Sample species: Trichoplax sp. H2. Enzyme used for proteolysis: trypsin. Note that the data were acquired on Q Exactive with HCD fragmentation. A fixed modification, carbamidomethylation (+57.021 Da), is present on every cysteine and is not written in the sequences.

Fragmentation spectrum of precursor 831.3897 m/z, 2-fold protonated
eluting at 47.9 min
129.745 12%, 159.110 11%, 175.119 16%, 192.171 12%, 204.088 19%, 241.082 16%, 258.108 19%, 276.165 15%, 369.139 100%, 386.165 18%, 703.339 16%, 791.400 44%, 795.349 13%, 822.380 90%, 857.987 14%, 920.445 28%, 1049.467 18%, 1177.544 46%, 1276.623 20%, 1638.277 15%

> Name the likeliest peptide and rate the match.
QEQVQEESQSNVTR
Reliability: 99%

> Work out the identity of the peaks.
ion	m/z
y1	175.119
b2-NH3	241.082
b2	258.108
y2	276.165
b3-NH3	369.139
b3	386.165
y7	791.400
precursor-H2O 2+	822.380
y8	920.445
y10	1177.544
y11	1276.623